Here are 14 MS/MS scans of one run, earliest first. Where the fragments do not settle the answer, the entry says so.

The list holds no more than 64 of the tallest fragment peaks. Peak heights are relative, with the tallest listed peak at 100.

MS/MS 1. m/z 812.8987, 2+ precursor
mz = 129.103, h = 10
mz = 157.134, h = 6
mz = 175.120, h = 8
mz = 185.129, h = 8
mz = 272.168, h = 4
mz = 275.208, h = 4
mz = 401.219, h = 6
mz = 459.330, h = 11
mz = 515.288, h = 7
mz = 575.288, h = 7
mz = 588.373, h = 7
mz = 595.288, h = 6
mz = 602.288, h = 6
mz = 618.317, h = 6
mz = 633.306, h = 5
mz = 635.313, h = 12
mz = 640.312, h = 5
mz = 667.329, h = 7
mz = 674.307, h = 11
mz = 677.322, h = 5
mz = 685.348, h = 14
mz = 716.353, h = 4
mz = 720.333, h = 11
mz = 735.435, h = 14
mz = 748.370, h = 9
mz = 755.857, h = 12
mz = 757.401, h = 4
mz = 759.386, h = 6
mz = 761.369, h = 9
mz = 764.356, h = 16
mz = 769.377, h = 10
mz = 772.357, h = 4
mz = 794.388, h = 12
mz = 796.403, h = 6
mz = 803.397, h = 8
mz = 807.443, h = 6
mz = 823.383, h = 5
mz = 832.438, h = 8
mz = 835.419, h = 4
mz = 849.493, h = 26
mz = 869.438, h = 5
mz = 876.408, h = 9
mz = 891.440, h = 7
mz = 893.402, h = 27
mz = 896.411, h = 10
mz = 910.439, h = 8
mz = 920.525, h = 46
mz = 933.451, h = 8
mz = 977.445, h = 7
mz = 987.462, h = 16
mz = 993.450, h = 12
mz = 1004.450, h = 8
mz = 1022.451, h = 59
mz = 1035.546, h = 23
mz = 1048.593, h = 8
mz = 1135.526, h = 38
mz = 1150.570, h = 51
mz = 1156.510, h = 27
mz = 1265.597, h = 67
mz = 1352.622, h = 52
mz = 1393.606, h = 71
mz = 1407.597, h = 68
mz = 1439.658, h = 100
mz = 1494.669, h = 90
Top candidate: IASSDDDANFEALKK isolated at M+1 (confident, 99%)
PTMs: none
Bonds covered: 12 of 14
Protein match: Heat shock protein, putative (BN1205_076550, A0A0F7V187)
Position in protein: 148-162
Matched peaks: 1439.658 = y(13)+, 1265.597 = y(11)+, 1352.622 = y(12)+, 1150.570 = y(10)+, 920.525 = y(8)+, 849.493 = y(7)+, 1035.546 = y(9)+, 735.435 = y(6)+, 755.857 = y(14)++, 459.330 = y(4)+, 720.333 = y(13)++, 129.103 = y(1)-H2O+, 185.129 = b(2)+, 803.397 = parent-H2O++, 588.373 = y(5)+, 157.134 = a(2)+, 633.306 = y(11)++, 275.208 = y(2)+

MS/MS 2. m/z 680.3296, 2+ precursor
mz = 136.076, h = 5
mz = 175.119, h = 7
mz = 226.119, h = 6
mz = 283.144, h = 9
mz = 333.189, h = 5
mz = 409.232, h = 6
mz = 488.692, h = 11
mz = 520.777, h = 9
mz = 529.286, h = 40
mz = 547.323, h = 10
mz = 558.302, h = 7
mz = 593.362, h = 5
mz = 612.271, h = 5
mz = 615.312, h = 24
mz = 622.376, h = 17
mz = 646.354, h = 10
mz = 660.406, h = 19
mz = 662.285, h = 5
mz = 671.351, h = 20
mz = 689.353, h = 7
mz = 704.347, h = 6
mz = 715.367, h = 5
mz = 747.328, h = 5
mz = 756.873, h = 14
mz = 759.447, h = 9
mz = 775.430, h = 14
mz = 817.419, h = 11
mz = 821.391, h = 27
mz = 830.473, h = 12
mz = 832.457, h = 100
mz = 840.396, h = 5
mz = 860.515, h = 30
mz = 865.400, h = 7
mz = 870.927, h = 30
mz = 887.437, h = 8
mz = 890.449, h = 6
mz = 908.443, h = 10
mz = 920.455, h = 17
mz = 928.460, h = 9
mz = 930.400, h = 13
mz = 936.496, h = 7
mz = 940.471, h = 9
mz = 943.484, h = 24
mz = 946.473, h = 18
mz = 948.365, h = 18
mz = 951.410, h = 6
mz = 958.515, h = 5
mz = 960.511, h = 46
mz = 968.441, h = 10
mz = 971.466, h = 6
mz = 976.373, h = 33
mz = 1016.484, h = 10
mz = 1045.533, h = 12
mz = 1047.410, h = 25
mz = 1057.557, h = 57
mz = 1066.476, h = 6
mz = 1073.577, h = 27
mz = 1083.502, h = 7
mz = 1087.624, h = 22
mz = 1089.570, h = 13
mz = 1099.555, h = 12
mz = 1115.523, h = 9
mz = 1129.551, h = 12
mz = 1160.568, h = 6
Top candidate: GEDPQGDLTLASR isolated at M+1 (fairly confident, 90%)
PTMs: none
Bonds covered: 8 of 12
Protein match: HEAT repeat-containing protein 1 (BN1205_095120, B6KAG9)
Position in protein: 2587-2599
Matched peaks: 832.457 = y(8)+, 1057.557 = y(10)+, 960.511 = y(9)+, 529.286 = y(10)++, 943.484 = y(9)-NH3+, 660.406 = y(6)+, 775.430 = y(7)+, 547.323 = y(5)+, 520.777 = y(10)-NH3++, 175.119 = y(1)+, 333.189 = y(3)+

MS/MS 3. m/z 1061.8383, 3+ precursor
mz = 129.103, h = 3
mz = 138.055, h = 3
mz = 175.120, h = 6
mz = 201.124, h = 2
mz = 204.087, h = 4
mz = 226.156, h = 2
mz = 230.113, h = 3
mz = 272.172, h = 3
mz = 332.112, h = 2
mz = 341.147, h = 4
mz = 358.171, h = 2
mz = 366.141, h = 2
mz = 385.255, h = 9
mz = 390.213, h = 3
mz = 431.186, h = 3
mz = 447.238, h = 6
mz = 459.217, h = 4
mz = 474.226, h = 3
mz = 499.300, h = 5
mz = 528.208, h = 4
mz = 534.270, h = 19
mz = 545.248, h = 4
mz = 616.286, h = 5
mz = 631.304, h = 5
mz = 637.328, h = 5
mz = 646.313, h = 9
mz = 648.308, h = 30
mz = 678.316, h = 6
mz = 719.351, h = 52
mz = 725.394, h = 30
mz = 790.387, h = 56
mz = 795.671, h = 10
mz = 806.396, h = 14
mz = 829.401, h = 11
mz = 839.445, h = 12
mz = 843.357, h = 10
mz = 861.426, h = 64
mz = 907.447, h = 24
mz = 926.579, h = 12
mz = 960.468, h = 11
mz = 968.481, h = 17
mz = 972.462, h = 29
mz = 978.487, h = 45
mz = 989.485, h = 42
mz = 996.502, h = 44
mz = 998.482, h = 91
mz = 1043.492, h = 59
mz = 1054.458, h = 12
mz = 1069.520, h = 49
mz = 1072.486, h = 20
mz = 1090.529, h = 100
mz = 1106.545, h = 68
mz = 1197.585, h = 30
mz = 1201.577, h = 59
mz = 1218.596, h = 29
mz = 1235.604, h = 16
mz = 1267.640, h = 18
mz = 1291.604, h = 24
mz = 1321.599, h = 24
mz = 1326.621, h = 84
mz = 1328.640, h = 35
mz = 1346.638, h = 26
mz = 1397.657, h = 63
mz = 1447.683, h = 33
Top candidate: KPSTTQYTAQQSNNWTQQTQAAANSGGWK isolated at M+1 (leaning, 75%); or KPSTTQYTAQQ(+0.98)SNNWTQQTQAAANSGGWK (doubtful, 10%)
Deamidation and a 13C precursor both add about 1 Da.
Protein match: Uncharacterized protein (BN1205_104260, V4Z8V4)
Position in protein: 931-959
Matched peaks for the first candidate: 1090.529 = y(11)+, 1106.545 = b(10)+, 861.426 = y(9)+, 1201.577 = y(12)-NH3+, 790.387 = y(8)+, 719.351 = y(7)+, 978.487 = b(9)+, 989.485 = y(10)+, 1328.640 = y(13)-H2O+, 1447.683 = y(14)+, 648.308 = y(6)+, 972.462 = y(10)-NH3+, 1218.596 = y(12)+, 1346.638 = y(13)+, 907.447 = b(8)+, 534.270 = y(5)+, 806.396 = b(7)+, 960.468 = b(9)-H2O+, 447.238 = y(4)+, 129.103 = y(1)-H2O+, 390.213 = y(3)+, 230.113 = internal-TQ, 226.156 = b(2)+, 358.171 = internal-TQQ

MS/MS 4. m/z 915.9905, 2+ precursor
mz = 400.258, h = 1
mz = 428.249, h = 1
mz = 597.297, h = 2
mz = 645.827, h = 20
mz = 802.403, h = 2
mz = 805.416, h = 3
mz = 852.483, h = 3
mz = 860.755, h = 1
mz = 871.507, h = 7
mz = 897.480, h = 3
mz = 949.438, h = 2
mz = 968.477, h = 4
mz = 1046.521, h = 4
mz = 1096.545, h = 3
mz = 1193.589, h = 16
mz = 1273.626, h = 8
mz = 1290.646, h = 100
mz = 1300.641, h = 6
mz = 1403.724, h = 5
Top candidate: LGVSALPPQYGTVSTGGAR (fairly confident, 90%)
PTMs: none
Bonds covered: 6 of 18
Protein match: Apicoplast triosephosphate translocator APT1 (BN1205_073420, A0A0F7V2H9)
Position in protein: 7-25
Matched peaks: 1290.646 = y(13)+, 645.827 = y(13)++, 1193.589 = y(12)+, 1273.626 = y(13)-NH3+, 1403.724 = y(14)+, 968.477 = y(10)+, 805.416 = y(9)+, 1096.545 = y(11)+, 597.297 = y(12)++, 428.249 = b(5)+

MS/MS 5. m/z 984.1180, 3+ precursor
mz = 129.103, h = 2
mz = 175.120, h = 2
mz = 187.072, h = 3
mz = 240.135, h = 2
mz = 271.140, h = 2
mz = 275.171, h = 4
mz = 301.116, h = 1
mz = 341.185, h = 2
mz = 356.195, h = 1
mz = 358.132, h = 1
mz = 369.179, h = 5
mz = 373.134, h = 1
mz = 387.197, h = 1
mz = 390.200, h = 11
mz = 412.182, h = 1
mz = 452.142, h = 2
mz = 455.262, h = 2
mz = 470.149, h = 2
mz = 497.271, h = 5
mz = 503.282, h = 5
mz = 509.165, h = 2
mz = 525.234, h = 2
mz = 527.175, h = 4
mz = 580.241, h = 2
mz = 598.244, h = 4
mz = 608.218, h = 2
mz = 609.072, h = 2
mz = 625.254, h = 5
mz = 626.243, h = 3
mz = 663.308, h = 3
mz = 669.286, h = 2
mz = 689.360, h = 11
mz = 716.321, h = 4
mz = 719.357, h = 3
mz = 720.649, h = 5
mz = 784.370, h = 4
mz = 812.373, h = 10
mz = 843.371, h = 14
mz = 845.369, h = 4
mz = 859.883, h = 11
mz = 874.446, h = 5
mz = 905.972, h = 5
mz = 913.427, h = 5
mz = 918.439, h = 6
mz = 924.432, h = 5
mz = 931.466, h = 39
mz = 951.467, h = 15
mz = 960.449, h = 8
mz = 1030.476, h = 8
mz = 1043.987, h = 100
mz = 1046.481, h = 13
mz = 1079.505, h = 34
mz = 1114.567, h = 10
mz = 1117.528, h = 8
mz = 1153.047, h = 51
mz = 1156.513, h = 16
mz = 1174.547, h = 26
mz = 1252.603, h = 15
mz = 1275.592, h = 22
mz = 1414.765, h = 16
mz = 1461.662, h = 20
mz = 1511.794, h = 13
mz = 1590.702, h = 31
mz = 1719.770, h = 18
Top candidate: GEGENGVFAPAAEKEGETGADGGQWIDAGK isolated at M+3 (leaning, 70%); or GEGEN(+0.98)GVFAPAAEKEGETGADGGQWIDAGK isolated at M+2 (doubtful, 30%)
Deamidation and a 13C precursor both add about 1 Da.
Protein match: Nuclear transport factor 2 (Ntf2) domain-containing protein (BN1205_103690, B9PP21)
Position in protein: 715-744
Matched peaks for the first candidate: 1043.987 = y(21)++, 1153.047 = y(23)++, 931.466 = y(9)+, 1079.505 = y(22)++, 1590.702 = y(16)+, 1174.547 = y(12)+, 1275.592 = y(13)+, 1461.662 = y(15)+, 843.371 = b(9)-H2O+, 1046.481 = y(10)+, 689.360 = y(6)+, 390.200 = y(4)+, 1117.528 = y(11)+, 503.282 = y(5)+, 497.271 = internal-PAAEK, 369.179 = internal-PAAE, 625.254 = b(7)-H2O+, 924.432 = y(18)++, 874.446 = y(8)+, 527.175 = b(6)-NH3+, 275.171 = y(3)+, 626.243 = b(7)-NH3+, 187.072 = b(2)+, 470.149 = b(5)-NH3+, 240.135 = internal-APA, 129.103 = y(1)-H2O+, 271.140 = internal-NGV, 301.116 = internal-GEN, 373.134 = b(4)+

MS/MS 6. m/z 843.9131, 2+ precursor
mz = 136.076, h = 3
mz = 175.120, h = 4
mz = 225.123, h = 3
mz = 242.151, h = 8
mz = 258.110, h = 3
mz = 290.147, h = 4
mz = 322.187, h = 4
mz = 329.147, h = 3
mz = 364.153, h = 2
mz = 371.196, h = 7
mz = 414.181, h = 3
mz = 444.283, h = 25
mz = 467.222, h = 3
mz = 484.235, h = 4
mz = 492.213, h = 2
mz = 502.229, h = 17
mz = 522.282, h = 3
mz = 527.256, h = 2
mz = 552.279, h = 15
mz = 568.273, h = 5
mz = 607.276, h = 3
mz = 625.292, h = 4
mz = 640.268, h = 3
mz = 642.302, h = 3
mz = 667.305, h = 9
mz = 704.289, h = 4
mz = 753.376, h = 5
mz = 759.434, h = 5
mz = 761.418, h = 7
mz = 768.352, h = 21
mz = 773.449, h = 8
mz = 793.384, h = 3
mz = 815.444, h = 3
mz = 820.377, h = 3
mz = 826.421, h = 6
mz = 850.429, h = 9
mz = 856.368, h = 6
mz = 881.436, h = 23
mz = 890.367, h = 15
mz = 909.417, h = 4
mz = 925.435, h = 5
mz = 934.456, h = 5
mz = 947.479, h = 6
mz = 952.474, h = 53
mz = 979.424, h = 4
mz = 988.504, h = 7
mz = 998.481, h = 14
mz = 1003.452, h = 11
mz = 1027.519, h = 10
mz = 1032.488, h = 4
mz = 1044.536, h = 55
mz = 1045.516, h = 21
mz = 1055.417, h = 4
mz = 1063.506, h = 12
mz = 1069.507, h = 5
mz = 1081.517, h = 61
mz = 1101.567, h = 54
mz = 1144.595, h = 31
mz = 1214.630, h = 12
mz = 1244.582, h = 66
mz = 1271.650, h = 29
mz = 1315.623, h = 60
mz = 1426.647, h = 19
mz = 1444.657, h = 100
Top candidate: IQEAYEALTDTEFR isolated at M+1 (confident, 99%)
PTMs: none
Bonds covered: 11 of 13
Protein match: DnaJ domain-containing protein (BN1205_046040, V4ZCU3)
Position in protein: 211-224
Matched peaks: 1444.657 = y(12)+, 1244.582 = y(10)+, 1081.517 = y(9)+, 1315.623 = y(11)+, 952.474 = y(8)+, 881.436 = y(7)+, 768.352 = y(6)+, 1426.647 = y(12)-H2O+, 552.279 = y(4)+, 1063.506 = y(9)-H2O+, 667.305 = y(5)+, 242.151 = b(2)+, 371.196 = b(3)+, 934.456 = y(8)-H2O+, 175.120 = y(1)+, 322.187 = y(2)+, 136.076 = imm(Y), 329.147 = internal-QEA, 225.123 = b(2)-NH3+, 258.110 = internal-QE, 492.213 = internal-QEAY, 364.153 = internal-EAY

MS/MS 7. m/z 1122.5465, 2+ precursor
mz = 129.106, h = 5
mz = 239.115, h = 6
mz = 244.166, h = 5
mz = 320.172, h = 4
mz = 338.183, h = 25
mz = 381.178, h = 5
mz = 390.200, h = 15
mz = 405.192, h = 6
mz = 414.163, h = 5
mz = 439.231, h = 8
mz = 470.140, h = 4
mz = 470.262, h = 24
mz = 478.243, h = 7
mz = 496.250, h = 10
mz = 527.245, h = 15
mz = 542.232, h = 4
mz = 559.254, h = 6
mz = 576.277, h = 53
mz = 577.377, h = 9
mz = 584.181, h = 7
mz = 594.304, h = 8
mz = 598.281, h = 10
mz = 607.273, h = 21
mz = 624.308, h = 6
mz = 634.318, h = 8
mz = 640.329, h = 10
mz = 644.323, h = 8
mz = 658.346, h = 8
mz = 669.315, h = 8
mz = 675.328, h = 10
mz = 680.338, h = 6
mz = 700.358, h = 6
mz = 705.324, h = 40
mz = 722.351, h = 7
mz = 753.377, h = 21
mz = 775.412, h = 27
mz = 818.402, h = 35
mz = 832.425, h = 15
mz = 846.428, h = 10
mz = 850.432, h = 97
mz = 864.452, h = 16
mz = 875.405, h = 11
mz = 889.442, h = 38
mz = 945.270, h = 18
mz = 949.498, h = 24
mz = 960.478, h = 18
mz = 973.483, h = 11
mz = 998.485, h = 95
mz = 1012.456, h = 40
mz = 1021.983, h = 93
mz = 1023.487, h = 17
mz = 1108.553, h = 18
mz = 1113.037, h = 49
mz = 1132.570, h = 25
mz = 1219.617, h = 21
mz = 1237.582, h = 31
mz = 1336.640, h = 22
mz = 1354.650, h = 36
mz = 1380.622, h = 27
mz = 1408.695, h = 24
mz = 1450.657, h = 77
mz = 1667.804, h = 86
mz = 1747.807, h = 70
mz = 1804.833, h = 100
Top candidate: TVHTGPSIAC(+57.02)STAAALEWNEK isolated at M+1 (confident, 99%)
PTMs: carbamidomethylation on C10
Bonds covered: 15 of 20
Matched peaks: 1804.833 = y(17)+, 1021.983 = y(19)++, 1667.804 = b(17)+, 1450.657 = y(13)+, 1747.807 = y(16)+, 576.277 = y(4)+, 1113.037 = parent-H2O++, 705.324 = y(5)+, 889.442 = y(7)+, 1354.650 = b(14)+, 818.402 = y(6)+, 775.412 = b(8)-H2O+, 338.183 = b(3)+, 1132.570 = y(10)+, 1336.640 = b(14)-H2O+, 1219.617 = y(11)+, 960.478 = y(8)+, 864.452 = b(9)+, 390.200 = y(3)+, 496.250 = b(5)+, 439.231 = b(4)+, 478.243 = b(5)-H2O+, 239.115 = internal-HT, 680.338 = b(7)+, 559.254 = y(4)-NH3+, 320.172 = b(3)-H2O+

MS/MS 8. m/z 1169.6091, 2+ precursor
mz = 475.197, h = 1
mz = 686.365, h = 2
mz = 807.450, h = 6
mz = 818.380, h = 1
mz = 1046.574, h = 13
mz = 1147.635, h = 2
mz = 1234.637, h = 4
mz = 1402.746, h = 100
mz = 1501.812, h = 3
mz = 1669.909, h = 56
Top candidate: GFAASSFPAVPASTPAAPAGPPGGVR isolated at M+1 (fairly confident, 90%)
PTMs: none
Bonds covered: 6 of 25
Protein match: SPOC domain-containing protein (BN1205_065600, V4ZJI3)
Position in protein: 386-411
Matched peaks: 1402.746 = y(16)+, 1669.909 = y(19)+, 1046.574 = y(12)+, 807.450 = y(9)+, 1501.812 = y(17)+, 1147.635 = y(13)+, 818.380 = b(9)-H2O+

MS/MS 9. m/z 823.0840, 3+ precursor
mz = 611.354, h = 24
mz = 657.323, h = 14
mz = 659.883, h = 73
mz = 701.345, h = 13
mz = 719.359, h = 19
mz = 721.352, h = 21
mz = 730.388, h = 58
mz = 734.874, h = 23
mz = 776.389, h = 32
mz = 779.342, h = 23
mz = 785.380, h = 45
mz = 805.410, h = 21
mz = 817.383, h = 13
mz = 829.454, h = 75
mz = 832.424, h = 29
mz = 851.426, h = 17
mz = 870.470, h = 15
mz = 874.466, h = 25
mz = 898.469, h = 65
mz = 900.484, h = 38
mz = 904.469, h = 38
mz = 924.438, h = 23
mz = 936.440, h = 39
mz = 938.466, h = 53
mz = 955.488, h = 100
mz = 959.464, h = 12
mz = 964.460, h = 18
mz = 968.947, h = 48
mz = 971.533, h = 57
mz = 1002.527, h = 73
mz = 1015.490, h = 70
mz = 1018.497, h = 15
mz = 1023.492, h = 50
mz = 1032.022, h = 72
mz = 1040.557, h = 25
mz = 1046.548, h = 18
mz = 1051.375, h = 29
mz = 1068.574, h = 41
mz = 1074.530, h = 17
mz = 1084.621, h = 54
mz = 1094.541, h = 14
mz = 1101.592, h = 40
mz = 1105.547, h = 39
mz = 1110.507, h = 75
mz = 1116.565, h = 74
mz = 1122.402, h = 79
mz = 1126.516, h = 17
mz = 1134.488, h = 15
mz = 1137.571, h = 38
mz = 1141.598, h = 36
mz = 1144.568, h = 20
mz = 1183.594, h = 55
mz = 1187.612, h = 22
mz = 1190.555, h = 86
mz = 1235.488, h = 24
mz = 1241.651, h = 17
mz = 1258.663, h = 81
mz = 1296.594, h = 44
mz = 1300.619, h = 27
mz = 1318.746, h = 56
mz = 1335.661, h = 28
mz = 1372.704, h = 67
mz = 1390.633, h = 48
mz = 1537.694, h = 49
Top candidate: GQAFGEEYVLNPTRPFNHYVK isolated at M+1 (fairly confident, 85%)
PTMs: none
Bonds covered: 6 of 20
Matched peaks: 1190.555 = b(11)-H2O+, 1258.663 = y(10)+, 1032.022 = y(17)++, 1372.704 = y(11)+, 1023.492 = y(17)-NH3++, 1105.547 = y(18)++, 904.469 = y(7)+, 874.466 = y(14)++, 734.874 = y(12)-NH3++, 1144.568 = y(9)-NH3+, 1241.651 = y(10)-NH3+

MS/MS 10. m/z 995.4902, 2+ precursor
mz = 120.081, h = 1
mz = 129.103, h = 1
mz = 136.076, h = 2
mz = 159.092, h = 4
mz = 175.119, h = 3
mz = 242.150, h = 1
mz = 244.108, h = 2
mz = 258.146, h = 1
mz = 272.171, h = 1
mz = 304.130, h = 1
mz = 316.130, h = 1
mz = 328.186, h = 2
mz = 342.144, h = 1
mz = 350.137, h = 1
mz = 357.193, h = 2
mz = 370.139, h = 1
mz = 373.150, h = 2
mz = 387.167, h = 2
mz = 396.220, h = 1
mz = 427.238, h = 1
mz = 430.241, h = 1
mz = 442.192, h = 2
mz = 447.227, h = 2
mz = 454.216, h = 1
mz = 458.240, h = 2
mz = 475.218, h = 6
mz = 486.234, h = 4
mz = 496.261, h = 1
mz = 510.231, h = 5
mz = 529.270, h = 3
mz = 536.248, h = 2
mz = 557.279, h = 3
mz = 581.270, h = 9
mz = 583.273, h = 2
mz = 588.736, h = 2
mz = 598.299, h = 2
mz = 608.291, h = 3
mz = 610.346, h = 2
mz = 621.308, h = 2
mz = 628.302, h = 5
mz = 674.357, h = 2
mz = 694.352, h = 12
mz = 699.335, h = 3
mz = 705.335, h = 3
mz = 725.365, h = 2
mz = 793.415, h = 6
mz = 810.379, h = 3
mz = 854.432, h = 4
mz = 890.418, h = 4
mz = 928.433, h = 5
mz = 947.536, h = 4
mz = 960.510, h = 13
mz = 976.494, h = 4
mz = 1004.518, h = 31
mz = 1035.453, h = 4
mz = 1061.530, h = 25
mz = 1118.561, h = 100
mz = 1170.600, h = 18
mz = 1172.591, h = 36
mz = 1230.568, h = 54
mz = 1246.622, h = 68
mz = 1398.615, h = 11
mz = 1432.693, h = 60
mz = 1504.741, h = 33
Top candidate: LGWEAWQGGPNVLAGYDR isolated at M+1 (confident, 99%)
PTMs: none
Bonds covered: 12 of 17
Protein match: Bacterial alpha-2-macroglobulin MG10 domain-containing protein (BN1205_038390, B9QNR2)
Position in protein: 966-983
Matched peaks: 1118.561 = y(11)+, 1246.622 = y(12)+, 1432.693 = y(13)+, 1004.518 = y(9)+, 1061.530 = y(10)+, 694.352 = y(6)+, 581.270 = y(5)+, 793.415 = y(7)+, 510.231 = y(4)+, 928.433 = b(8)+, 159.092 = imm(W), 486.234 = b(4)+, 557.279 = b(5)+, 175.119 = y(1)+, 387.167 = internal-WEA, 136.076 = imm(Y), 373.150 = internal-GWE, 357.193 = b(3)+, 458.240 = a(4)+, 244.108 = internal-GW, 242.150 = internal-LAG, 316.130 = internal-WE

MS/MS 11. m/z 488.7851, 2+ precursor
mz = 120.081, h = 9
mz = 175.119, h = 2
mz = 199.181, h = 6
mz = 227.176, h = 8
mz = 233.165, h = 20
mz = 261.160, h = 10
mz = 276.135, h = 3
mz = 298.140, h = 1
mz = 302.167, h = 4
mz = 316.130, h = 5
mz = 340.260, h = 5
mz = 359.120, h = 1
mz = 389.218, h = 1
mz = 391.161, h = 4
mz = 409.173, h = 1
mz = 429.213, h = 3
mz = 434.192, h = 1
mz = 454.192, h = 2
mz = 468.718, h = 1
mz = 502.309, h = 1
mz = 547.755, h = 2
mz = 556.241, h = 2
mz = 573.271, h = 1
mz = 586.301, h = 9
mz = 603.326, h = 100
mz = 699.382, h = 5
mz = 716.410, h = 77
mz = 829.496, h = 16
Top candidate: FLLPW(+31.99)LR (fairly confident, 85%)
PTMs: dioxidation on W5
Bonds covered: 4 of 6
Protein match: AMP-binding enzyme domain-containing protein (BN1205_094230, B6KA83)
Position in protein: 856-862
Matched peaks: 603.326 = y(4)+, 716.410 = y(5)+, 233.165 = a(2)+, 829.496 = y(6)+, 261.160 = b(2)+, 586.301 = y(4)-NH3+, 120.081 = imm(F), 227.176 = internal-LL, 199.181 = internal-LL-CO, 699.382 = y(5)-NH3+, 316.130 = internal-PW(+31.99), 302.167 = y(4)++, 429.213 = internal-LPW(+31.99), 175.119 = y(1)+

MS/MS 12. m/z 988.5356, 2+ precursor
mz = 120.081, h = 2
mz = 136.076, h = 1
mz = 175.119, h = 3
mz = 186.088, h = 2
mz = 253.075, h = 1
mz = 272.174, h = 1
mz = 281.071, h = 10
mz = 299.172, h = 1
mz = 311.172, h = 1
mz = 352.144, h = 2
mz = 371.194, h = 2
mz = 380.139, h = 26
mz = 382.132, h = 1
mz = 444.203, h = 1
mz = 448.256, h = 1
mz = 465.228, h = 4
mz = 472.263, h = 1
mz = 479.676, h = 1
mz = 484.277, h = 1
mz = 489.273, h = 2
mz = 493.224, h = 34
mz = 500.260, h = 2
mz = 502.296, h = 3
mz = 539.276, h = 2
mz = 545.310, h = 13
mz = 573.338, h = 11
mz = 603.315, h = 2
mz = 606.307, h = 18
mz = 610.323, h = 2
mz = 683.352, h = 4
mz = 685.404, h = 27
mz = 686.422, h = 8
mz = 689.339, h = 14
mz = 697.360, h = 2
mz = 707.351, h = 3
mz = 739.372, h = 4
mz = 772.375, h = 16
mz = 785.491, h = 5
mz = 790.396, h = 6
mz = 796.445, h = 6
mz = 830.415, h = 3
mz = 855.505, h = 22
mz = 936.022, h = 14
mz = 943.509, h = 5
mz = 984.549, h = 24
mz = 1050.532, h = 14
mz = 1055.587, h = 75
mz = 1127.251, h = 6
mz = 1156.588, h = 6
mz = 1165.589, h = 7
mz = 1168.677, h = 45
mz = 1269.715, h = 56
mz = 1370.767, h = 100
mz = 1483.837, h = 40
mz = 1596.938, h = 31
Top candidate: C(+39.99)HVLLTTIAEGLPVNSIR (leaning, 75%)
Matched peaks: 1370.767 = y(13)+, 1055.587 = y(10)+, 1269.715 = y(12)+, 1168.677 = y(11)+, 1483.837 = y(14)+, 493.224 = b(4)+, 1596.938 = y(15)+, 685.404 = y(6)+, 380.139 = b(3)+, 984.549 = y(9)+, 855.505 = y(8)+, 606.307 = b(5)+, 689.339 = b(6)-H2O+, 281.071 = b(2)+, 790.396 = b(7)-H2O+, 465.228 = a(4)+, 707.351 = b(6)+, 175.119 = y(1)+, 489.273 = y(4)+, 352.144 = a(3)+, 371.194 = internal-IAEG, 253.075 = a(2)+, 311.172 = internal-PVN

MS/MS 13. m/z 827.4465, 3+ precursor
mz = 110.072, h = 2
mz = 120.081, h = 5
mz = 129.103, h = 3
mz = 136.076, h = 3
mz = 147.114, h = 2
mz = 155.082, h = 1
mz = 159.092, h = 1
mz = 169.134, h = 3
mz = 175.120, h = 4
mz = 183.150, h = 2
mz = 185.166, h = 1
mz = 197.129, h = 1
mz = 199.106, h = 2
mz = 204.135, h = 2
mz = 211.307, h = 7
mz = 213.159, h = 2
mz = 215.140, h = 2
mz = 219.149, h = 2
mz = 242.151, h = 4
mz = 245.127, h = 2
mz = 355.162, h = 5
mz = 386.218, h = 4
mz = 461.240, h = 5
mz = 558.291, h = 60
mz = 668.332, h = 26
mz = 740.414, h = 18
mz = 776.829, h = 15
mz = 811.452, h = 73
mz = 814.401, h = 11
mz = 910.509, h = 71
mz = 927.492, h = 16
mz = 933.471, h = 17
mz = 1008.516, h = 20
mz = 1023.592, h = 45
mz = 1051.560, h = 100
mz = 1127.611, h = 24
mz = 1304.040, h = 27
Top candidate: HFGTLLAAVIQAEEALQQPGAEGK isolated at M+2 (fairly confident, 90%)
PTMs: none
Bonds covered: 10 of 23
Protein match: Vps52 / Sac2 family protein (TGRH88_071190, A0A7J6K3C3)
Position in protein: 744-767
Matched peaks: 811.452 = b(8)+, 910.509 = b(9)+, 558.291 = y(6)+, 1023.592 = b(10)+, 668.332 = y(7)-H2O+, 740.414 = b(7)+, 927.492 = y(9)+, 814.401 = y(8)+, 120.081 = imm(F), 355.162 = internal-PGAE, 461.240 = y(5)+, 242.151 = internal-IQ, 129.103 = y(1)-H2O+, 204.135 = y(2)+, 213.159 = internal-VI, 110.072 = imm(H), 215.140 = internal-TL, 147.114 = y(1)+, 155.082 = internal-PG, 197.129 = internal-TL-H2O, 185.166 = internal-VI-CO

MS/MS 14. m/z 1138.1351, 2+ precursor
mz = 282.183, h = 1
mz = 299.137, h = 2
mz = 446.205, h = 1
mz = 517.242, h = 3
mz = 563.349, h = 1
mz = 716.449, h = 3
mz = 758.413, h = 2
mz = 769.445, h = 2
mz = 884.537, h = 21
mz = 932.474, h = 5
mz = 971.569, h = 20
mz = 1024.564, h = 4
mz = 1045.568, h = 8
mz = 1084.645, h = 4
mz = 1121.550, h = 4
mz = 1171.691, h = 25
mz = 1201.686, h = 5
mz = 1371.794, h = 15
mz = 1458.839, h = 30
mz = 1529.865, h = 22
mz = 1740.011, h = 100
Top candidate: SGTAFAPIASSLSLSPAPLAFLR isolated at M+1 (fairly confident, 90%)
PTMs: none
Bonds covered: 9 of 22
Protein match: U3 small nucleolar ribonucleoprotein complex-associated protein, putative (BN1205_047710, B9PUT6)
Position in protein: 151-173
Matched peaks: 1740.011 = y(17)+, 1458.839 = y(14)+, 1171.691 = y(11)+, 1529.865 = y(15)+, 884.537 = y(8)+, 971.569 = y(9)+, 1371.794 = y(13)+, 1084.645 = y(10)+, 716.449 = y(6)+, 517.242 = b(6)-H2O+, 299.137 = b(4)-H2O+, 446.205 = b(5)-H2O+, 282.183 = internal-API

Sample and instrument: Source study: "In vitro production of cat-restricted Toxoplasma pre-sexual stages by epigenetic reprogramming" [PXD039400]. Species listed for the study: Homo sapiens and Toxoplasma gondii RH. Sample details: strain: RH AP2XII-1 mAID / AP2XI-2 mAID; material: infected human foreskin fibroblast cells; genotype: AP2XII-1 and AP2XI-2 conditional double knockdown (auxin-inducible degron); treatment: indole-3-acetic acid (AP2 depletion); time: 48 h; medium: DMEM with 10% fetal bovine serum. Proteins were digested with trypsin. Instrument for these spectra: Q Exactive HF.